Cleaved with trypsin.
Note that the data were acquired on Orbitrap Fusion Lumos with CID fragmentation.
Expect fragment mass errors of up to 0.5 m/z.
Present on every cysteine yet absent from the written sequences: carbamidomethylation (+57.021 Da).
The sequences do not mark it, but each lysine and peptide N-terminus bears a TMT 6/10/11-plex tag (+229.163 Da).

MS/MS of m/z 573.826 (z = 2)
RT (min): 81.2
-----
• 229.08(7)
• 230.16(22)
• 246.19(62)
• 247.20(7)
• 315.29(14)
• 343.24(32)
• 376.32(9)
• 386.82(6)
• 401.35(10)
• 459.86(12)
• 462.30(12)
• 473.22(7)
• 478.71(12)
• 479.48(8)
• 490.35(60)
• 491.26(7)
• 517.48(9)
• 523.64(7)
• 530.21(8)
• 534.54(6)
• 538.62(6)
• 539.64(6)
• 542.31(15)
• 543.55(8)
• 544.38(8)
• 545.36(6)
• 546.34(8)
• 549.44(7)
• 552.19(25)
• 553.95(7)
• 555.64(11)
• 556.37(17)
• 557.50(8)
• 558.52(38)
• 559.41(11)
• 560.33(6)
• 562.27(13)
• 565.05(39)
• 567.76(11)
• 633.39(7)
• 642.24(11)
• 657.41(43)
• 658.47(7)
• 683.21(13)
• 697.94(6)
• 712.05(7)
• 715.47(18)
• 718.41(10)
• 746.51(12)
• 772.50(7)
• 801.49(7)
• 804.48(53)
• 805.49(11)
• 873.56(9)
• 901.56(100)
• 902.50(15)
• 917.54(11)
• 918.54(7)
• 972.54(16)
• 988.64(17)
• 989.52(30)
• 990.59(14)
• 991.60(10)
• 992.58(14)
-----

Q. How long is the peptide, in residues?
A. 8 residues.

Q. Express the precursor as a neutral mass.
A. Using (m/z − 1.00728) × 2, the mass is 1145.637 Da.

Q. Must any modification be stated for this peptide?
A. No, none to report.

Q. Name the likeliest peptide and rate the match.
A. LFPQGEAR
Certainty: firm

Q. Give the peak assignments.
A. 246.19 y(2) +AR; 657.41 y(6); 804.48 y(7) +F; 343.24 b(1) +L; 490.35 b(2) +F; 715.47 b(4) +PQ; 772.50 b(5) +G; 901.56 b(6) +E; 972.54 b(7) +A; 229.08 y(2)-NH3; 542.31 y(5)-H2O; 315.29 a(1); 462.30 a(2); 873.56 a(6); 565.05 precursor-H2O^2; 491.26 b(2) isotope; 658.47 y(6) isotope; 805.49 y(7) isotope; 902.50 b(6) isotope

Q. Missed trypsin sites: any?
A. Zero missed sites.

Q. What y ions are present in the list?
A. y2, y6 and y7.